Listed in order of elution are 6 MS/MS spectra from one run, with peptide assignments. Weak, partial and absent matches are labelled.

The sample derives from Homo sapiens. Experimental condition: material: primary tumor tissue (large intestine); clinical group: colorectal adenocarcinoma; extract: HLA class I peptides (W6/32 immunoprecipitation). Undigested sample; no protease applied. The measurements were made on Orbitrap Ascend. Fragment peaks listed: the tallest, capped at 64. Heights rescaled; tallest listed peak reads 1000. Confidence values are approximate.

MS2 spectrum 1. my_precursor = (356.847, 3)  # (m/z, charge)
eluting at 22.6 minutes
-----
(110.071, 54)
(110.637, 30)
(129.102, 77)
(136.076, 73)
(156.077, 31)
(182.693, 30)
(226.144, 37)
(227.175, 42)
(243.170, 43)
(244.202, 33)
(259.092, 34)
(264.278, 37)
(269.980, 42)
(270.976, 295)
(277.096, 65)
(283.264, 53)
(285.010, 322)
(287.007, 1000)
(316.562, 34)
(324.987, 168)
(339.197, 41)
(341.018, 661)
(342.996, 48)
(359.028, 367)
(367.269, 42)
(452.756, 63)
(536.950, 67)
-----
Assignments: none made
ID: unidentified
Neutral mass: 1067.519 Da

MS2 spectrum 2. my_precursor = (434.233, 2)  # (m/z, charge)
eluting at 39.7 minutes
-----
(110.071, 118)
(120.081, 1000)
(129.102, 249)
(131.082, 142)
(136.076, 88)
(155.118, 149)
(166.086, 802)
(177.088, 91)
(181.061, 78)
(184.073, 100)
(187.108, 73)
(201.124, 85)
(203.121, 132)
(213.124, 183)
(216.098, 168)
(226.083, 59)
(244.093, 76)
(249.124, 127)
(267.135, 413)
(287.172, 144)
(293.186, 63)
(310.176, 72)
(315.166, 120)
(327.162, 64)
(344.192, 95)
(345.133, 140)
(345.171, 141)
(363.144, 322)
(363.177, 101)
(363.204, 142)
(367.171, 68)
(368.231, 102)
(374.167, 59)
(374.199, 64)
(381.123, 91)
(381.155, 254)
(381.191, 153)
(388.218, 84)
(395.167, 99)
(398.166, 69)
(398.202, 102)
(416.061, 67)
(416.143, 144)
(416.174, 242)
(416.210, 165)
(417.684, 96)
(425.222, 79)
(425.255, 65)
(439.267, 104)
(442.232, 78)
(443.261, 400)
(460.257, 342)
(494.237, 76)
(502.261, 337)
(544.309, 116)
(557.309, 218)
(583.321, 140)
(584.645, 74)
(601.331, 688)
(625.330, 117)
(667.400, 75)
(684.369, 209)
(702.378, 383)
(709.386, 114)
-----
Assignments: 166.086 y1+ +F, 267.135 y2+ +T, 709.386 y7+, 287.172 b3+ +SAK, 502.261 b6+ +SGA, 601.331 b7+ +V, 702.378 b8+ +T, 249.124 y2-H2O+, 583.321 b7-H2O+, 684.369 b8-H2O+, 131.082 a2+, 201.124 internal VT, 216.098 internal SGA, 315.166 internal SGAV, 344.192 internal AKSG, 120.081 immonium F
ID: SAKSGAVTF (98%)
PTMs: none
Share of listed intensity explained: 45%
Neutral mass: 866.451 Da

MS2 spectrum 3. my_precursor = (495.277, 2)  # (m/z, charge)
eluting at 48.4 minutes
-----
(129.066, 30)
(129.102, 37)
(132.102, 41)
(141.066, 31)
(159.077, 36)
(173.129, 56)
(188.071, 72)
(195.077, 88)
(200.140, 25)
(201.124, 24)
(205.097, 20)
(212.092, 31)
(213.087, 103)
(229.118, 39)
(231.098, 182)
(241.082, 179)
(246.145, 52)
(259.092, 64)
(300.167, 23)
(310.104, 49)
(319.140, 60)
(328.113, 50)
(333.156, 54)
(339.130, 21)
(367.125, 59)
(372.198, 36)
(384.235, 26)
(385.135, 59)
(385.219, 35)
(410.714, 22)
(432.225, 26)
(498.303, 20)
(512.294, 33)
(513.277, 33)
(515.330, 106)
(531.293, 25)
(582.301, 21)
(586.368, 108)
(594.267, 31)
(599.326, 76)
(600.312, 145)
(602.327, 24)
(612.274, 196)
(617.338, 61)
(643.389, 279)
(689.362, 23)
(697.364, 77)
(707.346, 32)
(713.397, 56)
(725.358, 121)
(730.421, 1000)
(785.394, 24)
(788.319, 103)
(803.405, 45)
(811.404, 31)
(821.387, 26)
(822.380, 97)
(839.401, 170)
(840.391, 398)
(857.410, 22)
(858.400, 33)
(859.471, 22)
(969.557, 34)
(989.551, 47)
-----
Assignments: none made
ID: unidentified
Neutral mass: 988.539 Da
Several fragments fit a peptide of similar m/z: EESGARINI, charge 2, m/z 494.76; its peaks: 132.102 y1+, 246.145 y2+, 259.092 b2+, 515.330 y4+, 586.368 y5+, 643.389 y6+, 730.421 y7+, 857.410 b8+

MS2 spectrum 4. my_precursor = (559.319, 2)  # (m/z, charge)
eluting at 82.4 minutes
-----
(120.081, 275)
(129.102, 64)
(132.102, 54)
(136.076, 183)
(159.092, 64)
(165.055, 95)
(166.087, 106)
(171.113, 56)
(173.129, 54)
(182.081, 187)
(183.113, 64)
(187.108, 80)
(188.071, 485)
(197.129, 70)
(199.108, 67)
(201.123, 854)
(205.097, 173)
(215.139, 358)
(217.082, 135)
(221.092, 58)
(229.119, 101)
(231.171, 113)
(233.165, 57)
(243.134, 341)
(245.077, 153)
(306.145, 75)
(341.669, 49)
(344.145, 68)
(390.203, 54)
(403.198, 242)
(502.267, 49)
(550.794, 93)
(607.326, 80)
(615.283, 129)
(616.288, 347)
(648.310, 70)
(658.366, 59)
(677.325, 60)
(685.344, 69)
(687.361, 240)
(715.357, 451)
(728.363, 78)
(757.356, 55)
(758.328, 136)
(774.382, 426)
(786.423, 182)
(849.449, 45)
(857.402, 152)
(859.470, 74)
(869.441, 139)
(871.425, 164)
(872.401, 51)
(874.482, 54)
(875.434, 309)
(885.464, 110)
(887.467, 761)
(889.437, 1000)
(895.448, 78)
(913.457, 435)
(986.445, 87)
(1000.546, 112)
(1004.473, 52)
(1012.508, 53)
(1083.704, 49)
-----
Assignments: 231.171 y2+ +LV, 243.134 b2+ +EL, 390.203 b3+ +F, 774.382 b6+ +PTW, 887.467 b7+ +L, 1000.546 b8+ +L, 215.139 a2+, 859.470 a7+, 120.081 immonium F, 159.092 immonium W
ID: ELFPTWLLV (60%)
Neutral mass: 1116.623 Da
Probable co-eluting peptide: DLCQRVPTW, charge 2, m/z 559.28; its peaks: 205.097 y1+, 229.119 b2+, 306.145 y2+, 403.198 y3+, 502.267 y4+, 616.288 b5+, 658.366 y5+, 715.357 b6+, 786.423 y6+, 889.437 y7+, 913.457 b8+

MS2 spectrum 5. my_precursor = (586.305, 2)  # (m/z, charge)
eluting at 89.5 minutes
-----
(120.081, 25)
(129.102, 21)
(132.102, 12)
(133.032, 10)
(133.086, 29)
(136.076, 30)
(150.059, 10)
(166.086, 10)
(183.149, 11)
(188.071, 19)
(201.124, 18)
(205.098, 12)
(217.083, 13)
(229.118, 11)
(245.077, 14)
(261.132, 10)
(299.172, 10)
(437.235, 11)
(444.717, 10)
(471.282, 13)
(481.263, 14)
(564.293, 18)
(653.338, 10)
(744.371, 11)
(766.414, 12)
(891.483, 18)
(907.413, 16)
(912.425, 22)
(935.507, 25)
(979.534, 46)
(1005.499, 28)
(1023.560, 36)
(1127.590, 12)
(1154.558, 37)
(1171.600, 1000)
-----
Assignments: none made
ID: unknown
Neutral mass: 1170.595 Da

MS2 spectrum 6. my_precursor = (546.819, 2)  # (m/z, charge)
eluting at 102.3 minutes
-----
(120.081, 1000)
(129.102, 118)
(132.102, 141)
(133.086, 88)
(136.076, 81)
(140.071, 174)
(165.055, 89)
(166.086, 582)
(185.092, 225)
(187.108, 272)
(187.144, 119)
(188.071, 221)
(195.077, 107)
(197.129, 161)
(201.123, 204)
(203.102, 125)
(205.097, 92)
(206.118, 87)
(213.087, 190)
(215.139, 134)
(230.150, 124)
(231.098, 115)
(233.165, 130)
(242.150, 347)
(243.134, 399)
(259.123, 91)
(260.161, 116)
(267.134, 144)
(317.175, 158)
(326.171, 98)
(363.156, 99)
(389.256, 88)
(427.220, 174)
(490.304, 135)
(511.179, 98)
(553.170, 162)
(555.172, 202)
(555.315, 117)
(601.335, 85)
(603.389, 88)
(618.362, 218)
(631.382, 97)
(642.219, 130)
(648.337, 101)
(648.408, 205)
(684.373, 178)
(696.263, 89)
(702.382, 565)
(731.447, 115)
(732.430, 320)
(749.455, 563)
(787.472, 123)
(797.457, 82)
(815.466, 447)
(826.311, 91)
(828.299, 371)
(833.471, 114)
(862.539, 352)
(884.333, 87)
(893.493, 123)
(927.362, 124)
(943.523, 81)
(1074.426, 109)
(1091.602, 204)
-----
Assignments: 132.102 y1+ +L, 260.161 y2+ +Q, 648.408 y5+ +KFL, 749.455 y6+ +T, 862.539 y7+ +I, 231.098 b2+ +ET, 833.471 b7+, 242.150 y2-H2O+, 243.134 y2-NH3+, 631.382 y5-NH3+, 731.447 y6-H2O+, 732.430 y6-NH3+, 213.087 b2-H2O+, 326.171 b3-H2O+, 427.220 b4-H2O+, 555.315 b5-H2O+, 702.382 b6-H2O+, 815.466 b7-H2O+, 943.523 b8-H2O+, 203.102 a2+, 187.144 internal TI-CO, 197.129 internal TI-H2O, 215.139 internal TI, 230.150 internal TK, 389.256 internal KFL, 490.304 internal ITKF, 120.081 immonium F
ID: ETITKFLQL (98%)
PTMs: none
Share of listed intensity explained: 53%
Neutral mass: 1091.623 Da